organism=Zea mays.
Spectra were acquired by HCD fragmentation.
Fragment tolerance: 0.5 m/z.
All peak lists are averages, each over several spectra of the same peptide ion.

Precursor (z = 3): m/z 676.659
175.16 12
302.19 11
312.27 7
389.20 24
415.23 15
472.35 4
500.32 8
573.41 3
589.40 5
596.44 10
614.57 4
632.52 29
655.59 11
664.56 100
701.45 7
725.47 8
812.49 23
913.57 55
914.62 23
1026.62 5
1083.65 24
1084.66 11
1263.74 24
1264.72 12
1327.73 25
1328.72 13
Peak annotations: y(1)+ 175.16, y(2)+ 312.27, y(5)+ 596.44, y(12)-H2O++ 655.59, y(12)++ 664.56, b(6)+ 701.45, y(6)+ 725.47, y(7)+ 812.49, y(8)+ 913.57, y(8)+ 13C 914.62, y(9)+ 1026.62, y(10)+ 1083.65, y(10)+ 13C 1084.66, y(12)+ 1327.73, y(12)+ 13C 1328.72
ID: AQDC(cam)LLPM(ox)GITSENVAHR
Confidence in the match: 0.99
Molecular formula: C83H138N26O29S2 | Matched intensity: 71%